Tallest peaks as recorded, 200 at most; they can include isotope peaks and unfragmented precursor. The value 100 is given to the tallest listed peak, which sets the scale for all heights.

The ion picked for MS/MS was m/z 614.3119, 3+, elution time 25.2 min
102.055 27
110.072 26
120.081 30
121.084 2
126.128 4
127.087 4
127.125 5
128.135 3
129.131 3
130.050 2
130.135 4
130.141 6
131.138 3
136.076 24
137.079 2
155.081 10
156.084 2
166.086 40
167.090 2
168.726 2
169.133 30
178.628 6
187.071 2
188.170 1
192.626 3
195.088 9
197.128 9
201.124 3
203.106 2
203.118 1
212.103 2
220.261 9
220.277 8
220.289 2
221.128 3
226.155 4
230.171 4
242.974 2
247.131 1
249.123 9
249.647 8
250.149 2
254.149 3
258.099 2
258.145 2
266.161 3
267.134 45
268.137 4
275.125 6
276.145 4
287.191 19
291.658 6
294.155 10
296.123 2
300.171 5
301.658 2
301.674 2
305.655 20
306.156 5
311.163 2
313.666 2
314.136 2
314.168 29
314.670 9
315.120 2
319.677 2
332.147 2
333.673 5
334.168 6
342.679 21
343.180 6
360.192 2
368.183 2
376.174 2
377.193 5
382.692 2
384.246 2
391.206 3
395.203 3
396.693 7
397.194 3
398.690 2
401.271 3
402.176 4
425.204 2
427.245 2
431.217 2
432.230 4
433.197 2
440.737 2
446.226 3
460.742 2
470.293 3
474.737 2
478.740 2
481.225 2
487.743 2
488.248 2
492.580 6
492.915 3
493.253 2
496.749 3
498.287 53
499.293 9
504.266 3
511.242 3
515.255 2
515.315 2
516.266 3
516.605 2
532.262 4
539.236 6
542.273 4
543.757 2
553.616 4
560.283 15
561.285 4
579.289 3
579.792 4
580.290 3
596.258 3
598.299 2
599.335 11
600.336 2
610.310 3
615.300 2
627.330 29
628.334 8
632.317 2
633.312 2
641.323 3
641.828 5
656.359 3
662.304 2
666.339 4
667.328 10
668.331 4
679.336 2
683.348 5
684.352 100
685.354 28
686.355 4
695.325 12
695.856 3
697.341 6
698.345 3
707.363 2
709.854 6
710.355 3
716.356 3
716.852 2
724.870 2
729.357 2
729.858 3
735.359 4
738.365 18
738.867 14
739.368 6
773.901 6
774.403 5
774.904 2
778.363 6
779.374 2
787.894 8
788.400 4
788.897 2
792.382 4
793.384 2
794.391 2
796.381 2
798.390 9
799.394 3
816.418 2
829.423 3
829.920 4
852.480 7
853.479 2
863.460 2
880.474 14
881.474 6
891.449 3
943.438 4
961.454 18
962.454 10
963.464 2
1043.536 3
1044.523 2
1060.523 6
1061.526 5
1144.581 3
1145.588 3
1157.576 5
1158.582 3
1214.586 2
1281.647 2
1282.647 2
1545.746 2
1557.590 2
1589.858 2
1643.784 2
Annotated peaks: 166.086 -> y1 | 267.134 -> y2 | 560.283 -> y5 | 697.341 -> y6 | 798.390 -> y7 | 961.454 -> y8 | 481.225 -> y8²⁺ | 1060.523 -> y9 | 1157.576 -> y10 | 579.289 -> y10²⁺ | 1214.586 -> y11 | 287.191 -> b1 | 384.246 -> b2 | 498.287 -> b3 | 627.330 -> b4 | 684.352 -> b5 | 880.474 -> b7 | 1043.536 -> b8 | 1144.581 -> b9 | 1281.647 -> b10 | 641.323 -> b10²⁺ | 709.854 -> b11²⁺ | 738.365 -> b12²⁺ | 787.894 -> b13²⁺ | 249.123 -> y2-H2O | 542.273 -> y5-H2O | 679.336 -> y6-H2O | 943.438 -> y8-H2O | 610.310 -> b4-NH3 | 666.339 -> b5-H2O | 667.328 -> b5-NH3 | 632.317 -> b10-H2O²⁺ | 729.858 -> b12-NH3²⁺ | 829.423 -> b14-H2O²⁺ | 470.293 -> a3 | 599.335 -> a4 | 656.359 -> a5 | 852.480 -> a7 | 127.087 -> int. GP-CO | 155.081 -> int. GP | 169.133 -> int. PV-CO | 187.071 -> int. EG | 195.088 -> int. HG | 197.128 -> int. PV | 201.124 -> int. VT | 212.103 -> int. PN | 247.131 -> int. HH-CO | 254.149 -> int. GPV | 258.145 -> int. GVT | 275.125 -> int. HH | 294.155 -> int. HGV | 332.147 -> int. HHG | 360.192 -> int. PVY | 376.174 -> int. THH | 395.203 -> int. HGVT | 402.176 -> int. YTH | 431.217 -> int. HHGV | 433.197 -> int. THHG | 539.236 -> int. YTHH | 598.299 -> int. PVYTH | 735.359 -> int. PVYTHH | 102.055 -> immonium E | 110.072 -> immonium H | 120.081 -> immonium F | 136.076 -> immonium Y | 230.171 -> tag ion | 126.128 -> tag reporter | 127.125 -> tag reporter | 128.135 -> tag reporter | 129.131 -> tag reporter | 130.135 -> tag reporter | 130.141 -> tag reporter | 131.138 -> tag reporter | 121.084 -> immonium F isotope | 137.079 -> immonium Y isotope | 156.084 -> int. GP isotope | 167.090 -> y1 isotope | 268.137 -> y2 isotope | 499.293 -> b3 isotope | 561.285 -> y5 isotope | 600.336 -> a4 isotope | 628.334 -> b4 isotope | 668.331 -> b5-NH3 isotope | 685.354 -> b5 isotope | 686.355 -> b5 2nd isotope | 698.345 -> y6 isotope | 710.355 -> b11²⁺ isotope | 738.867 -> b12²⁺ isotope | 739.368 -> b12²⁺ 2nd isotope | 788.400 -> b13²⁺ isotope | 788.897 -> b13²⁺ 2nd isotope | 799.394 -> y7 isotope | 829.920 -> b14-H2O²⁺ isotope | 853.479 -> a7 isotope | 881.474 -> b7 isotope | 962.454 -> y8 isotope | 963.464 -> y8 2nd isotope | 1061.526 -> y9 isotope | 1145.588 -> b9 isotope | 1158.582 -> y10 isotope | 1282.647 -> b10 isotope
Putative IDs:
1) (tmt)-GPNEGPVYTHHGVTF | 99%
Elemental formula: C81[13C]4H122N21[15N]O24
Bonds covered: 14 of 14
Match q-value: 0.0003
Protein: Neelaredoxin (DQK91_14115, A0A6P1ZET7)
Protein positions: 85-99
Peptide ends: one end was not made by the enzyme
Order taken from the database: none

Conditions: Biological source: Oceanidesulfovibrio marinus. The peptides come from proteins digested with trypsin. Fragmentation by HCD; spectra measured on Q Exactive Plus.